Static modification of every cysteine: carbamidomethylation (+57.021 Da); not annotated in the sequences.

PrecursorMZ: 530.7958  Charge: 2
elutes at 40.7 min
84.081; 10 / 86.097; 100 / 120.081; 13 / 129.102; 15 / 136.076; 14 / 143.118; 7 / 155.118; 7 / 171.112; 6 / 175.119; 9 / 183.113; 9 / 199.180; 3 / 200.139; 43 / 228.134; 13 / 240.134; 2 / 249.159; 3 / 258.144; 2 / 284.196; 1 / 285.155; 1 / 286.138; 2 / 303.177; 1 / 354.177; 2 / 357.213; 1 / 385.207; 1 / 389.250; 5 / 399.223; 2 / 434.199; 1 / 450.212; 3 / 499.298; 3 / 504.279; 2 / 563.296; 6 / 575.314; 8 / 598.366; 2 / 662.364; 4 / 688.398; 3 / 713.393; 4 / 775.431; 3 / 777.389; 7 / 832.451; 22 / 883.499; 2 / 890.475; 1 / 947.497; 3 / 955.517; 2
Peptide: LGLDVIM[Oxidation]QR 0.99
Modified residues: oxidation on M7
Theoretical neutral mass: 1059.5747 Da
Explained intensity: 47%
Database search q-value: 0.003
Measured neutral mass: 1059.577 Da
Peaks accounted for:
84.081; 10 ? / 86.097; 100 imm L/I / 120.081; 13 ? / 129.102; 15 ? / 136.076; 14 ? / 143.118; 7 a2 / 155.118; 7 ? / 171.112; 6 b2 / 175.119; 9 y1 / 183.113; 9 ? / 199.180; 3 ? / 200.139; 43 ? / 228.134; 13 ? / 240.134; 2 ? / 249.159; 3 ? / 258.144; 2 ? / 284.196; 1 b3 / 285.155; 1 ? / 286.138; 2 int(GLD) / 303.177; 1 y2 / 354.177; 2 ? / 357.213; 1 ? / 385.207; 1 int(GLDV) / 389.250; 5 ? / 399.223; 2 b4 / 434.199; 1 ? / 450.212; 3 y3 / 499.298; 3 y4-CH4SO / 504.279; 2 ? / 563.296; 6 y4 / 575.314; 8 ? / 598.366; 2 y5-CH4SO / 662.364; 4 y5 / 688.398; 3 ? / 713.393; 4 y6-CH4SO / 775.431; 3 ? / 777.389; 7 y6 / 832.451; 22 ? / 883.499; 2 y8-CH4SO / 890.475; 1 y7 / 947.497; 3 y8 / 955.517; 2 ?

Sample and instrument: The peptides come from proteins digested with trypsin. Run on Q Exactive HF.